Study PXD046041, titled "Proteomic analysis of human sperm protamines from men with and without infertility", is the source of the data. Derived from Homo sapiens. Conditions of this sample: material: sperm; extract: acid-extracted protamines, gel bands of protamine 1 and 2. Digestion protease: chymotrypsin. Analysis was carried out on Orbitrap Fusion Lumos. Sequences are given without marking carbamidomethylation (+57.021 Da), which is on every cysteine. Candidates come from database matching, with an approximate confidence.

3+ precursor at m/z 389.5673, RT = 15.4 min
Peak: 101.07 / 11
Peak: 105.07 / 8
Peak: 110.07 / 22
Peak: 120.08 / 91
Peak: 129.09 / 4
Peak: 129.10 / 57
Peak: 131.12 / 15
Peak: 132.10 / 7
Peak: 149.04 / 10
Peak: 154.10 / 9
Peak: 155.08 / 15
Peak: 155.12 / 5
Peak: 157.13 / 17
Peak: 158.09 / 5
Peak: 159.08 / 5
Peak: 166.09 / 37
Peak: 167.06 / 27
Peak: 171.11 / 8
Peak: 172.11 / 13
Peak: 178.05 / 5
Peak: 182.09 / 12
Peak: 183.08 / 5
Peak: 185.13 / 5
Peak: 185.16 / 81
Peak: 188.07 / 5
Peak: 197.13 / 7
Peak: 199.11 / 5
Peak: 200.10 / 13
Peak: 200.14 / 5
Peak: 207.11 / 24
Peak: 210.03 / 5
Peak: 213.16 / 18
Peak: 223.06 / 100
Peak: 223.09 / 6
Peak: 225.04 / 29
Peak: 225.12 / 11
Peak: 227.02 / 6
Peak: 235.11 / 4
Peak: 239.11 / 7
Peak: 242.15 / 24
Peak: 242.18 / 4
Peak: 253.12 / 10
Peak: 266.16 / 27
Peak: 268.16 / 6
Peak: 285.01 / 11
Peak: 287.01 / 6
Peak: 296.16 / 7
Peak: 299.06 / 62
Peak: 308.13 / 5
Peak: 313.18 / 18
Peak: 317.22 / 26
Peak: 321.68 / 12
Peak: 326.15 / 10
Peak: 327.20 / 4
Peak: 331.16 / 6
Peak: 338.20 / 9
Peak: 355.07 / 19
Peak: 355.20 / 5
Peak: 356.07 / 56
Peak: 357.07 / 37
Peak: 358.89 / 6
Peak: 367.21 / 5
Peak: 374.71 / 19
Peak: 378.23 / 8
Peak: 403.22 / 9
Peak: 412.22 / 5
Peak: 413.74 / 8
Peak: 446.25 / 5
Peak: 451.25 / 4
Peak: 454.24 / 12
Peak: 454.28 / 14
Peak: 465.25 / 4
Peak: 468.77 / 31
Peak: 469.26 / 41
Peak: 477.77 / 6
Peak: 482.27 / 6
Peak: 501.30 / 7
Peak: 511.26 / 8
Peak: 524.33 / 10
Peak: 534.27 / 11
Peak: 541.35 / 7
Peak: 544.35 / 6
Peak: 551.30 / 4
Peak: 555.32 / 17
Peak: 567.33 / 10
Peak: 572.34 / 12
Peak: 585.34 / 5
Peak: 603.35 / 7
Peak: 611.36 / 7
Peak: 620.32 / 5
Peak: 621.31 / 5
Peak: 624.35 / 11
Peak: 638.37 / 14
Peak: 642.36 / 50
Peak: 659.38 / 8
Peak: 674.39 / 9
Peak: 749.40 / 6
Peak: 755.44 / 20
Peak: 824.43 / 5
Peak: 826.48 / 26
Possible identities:
1) VLQAISTHKGL [0.99]
Mods: none; Formula: C52H91N15O15; Matched intensity: 29%; Cleavages seen: 8 of 10; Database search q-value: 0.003; Observed mass: 1165.680 Da; Order not fixed by the main ion series: V1-L2, K9-G10
Assignments: 101.07: immonium Q, 110.07: immonium H, 132.10: y1+, 171.11: y2-H2O+, 185.16: a2+, 213.16: b2+, 308.13: internal STH-H2O, 317.22: y3+, 321.68: y6++, 326.15: internal STH, 367.21: internal THK, 378.23: y7++, 413.74: y8++, 454.24: internal STHK, 454.28: y4+, 468.77: y9-H2O++, 469.26: y9-NH3++, 477.77: y9++, 555.32: y5+, 624.35: y6-H2O+, 642.36: y6+, 755.44: y7+, 826.48: y8+